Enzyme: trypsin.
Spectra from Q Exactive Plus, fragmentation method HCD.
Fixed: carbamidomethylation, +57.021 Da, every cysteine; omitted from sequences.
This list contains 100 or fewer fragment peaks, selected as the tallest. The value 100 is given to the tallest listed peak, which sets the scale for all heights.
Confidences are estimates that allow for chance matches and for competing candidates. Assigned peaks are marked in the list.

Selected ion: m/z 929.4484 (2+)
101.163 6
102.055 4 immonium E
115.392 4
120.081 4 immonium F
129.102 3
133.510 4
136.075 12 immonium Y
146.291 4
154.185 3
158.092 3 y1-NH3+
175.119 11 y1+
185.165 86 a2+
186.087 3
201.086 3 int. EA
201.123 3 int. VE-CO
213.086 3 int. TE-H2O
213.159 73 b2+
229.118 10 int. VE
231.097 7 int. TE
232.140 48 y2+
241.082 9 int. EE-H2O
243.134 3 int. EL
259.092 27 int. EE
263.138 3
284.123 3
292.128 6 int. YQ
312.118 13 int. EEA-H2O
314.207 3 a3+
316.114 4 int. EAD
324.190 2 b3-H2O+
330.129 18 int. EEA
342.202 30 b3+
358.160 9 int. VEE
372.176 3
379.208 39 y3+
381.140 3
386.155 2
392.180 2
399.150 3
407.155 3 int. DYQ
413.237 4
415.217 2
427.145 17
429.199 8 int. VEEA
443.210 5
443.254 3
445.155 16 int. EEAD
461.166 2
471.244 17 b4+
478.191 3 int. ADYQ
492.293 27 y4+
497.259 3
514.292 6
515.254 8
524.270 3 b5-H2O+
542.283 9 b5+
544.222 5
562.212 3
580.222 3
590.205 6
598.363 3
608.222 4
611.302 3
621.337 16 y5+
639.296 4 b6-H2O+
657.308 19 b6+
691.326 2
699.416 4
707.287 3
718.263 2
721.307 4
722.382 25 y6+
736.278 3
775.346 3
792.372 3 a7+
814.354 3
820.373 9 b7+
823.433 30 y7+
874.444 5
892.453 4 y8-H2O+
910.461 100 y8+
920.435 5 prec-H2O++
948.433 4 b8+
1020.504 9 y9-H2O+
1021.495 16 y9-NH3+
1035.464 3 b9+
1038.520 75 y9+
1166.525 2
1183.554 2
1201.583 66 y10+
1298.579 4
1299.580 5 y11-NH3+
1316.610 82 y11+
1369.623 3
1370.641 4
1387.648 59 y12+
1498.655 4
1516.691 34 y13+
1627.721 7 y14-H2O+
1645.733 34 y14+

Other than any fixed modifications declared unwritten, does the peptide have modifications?
Nope.

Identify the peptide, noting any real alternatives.
LVEEADYQSTTELFGR
Confidence in the match: 99%

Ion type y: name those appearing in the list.
y1, y2, y3, y4, y5, y6, y7, y8, y9, y10, y11, y12, y13 and y14.

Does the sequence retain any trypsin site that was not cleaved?
It has none.

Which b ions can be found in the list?
b2, b3, b4, b5, b6, b7, b8 and b9.